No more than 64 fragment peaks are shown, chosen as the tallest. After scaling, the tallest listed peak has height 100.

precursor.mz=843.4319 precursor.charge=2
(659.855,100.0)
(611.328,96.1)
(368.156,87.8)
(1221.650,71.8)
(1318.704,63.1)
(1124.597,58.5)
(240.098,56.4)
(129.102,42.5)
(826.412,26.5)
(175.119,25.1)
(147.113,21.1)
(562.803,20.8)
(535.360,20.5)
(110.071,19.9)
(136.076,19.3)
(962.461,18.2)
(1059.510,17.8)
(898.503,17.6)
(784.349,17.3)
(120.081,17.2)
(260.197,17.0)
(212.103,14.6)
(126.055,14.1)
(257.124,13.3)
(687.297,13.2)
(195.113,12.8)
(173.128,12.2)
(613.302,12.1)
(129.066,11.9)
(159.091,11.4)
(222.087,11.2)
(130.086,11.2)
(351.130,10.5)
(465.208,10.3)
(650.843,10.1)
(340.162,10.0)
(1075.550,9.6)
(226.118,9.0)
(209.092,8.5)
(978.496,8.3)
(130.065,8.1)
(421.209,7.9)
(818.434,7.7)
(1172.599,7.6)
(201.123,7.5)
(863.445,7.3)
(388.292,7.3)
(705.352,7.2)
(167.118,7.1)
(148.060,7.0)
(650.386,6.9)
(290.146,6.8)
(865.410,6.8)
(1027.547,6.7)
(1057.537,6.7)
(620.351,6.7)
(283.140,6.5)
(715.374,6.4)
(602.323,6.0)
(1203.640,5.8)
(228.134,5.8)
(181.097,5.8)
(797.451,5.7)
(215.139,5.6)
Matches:
  [-17.0265]-QQQPPPETFDFKIK	99%
Modifications: cyclisation to pyroglutamate on the N-terminus | Monoisotopic mass: 1684.8461 Da | Precursor mass error: +1.9 ppm | Matched intensity: 71% | Backbone bonds with an ion: 12 of 13 | Taxon: Homo sapiens | Stretches of unproven order: Q1-Q2
Ions assigned: 659.855 (y(11)++), 611.328 (y(10)++), 368.156 (b(3)+), 1221.650 (y(10)+), 1318.704 (y(11)+), 1124.597 (y(9)+), 240.098 (b(2)+), 129.102 (y(1)-H2O+), 147.113 (y(1)+), 562.803 (y(9)++), 535.360 (y(4)+), 898.503 (y(7)+), 120.081 (imm F), 260.197 (y(2)+), 212.103 (a(2)+), 257.124 (int. QQ), 687.297 (int. PPETFD), 195.113 (int. PP), 222.087 (b(2)-H2O+), 130.086 (y(1)-NH3+), 351.130 (b(3)-NH3+), 465.208 (b(4)+), 340.162 (a(3)+), 226.118 (int. QP), 421.209 (int. PPPE), 388.292 (y(3)+), 167.118 (int. PP-CO), 650.386 (y(5)+), 1027.547 (y(8)+), 715.374 (y(12)-NH3++), 602.323 (y(10)-H2O++), 1203.640 (y(10)-H2O+), 797.451 (y(6)+)

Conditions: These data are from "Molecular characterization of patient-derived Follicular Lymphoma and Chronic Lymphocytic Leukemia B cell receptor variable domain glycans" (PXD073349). The biological source of the sample is Homo sapiens. Experimental condition: material: B cell receptor immunoglobulin (gel band); isotype: IgM. Digestion enzyme: trypsin. Recorded on Orbitrap Exploris 480.